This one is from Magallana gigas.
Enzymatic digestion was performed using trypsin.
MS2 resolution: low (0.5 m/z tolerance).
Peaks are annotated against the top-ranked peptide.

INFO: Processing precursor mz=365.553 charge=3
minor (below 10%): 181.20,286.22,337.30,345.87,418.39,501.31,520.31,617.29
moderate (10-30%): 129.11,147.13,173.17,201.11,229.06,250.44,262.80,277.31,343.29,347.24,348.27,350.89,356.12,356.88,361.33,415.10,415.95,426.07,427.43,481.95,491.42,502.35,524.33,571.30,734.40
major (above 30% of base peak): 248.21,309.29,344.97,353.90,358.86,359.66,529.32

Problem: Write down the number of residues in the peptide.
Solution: The peptide has 9 residues.

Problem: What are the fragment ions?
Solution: 129.11 is y1-18, 147.13 is y1, 181.20 is y3^2, 248.21 is y2, 262.80 is y4^2, 277.31 is b5-18^2, 286.22 is b5^2, 337.30 is b3-18, 343.29 is y3-18, 358.86 is b6-18^2, 359.66 is p-18^3, 361.33 is y3, 427.43 is y7^2, 491.42 is y8^2, 524.33 is y4, 571.30 is b5, 734.40 is b6

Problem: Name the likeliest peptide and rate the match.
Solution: LKLDTYITK (99%)

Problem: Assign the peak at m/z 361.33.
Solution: You are looking at y3 at m/z 361.33, which corresponds to the last 3 residues (ITK), charge 1+.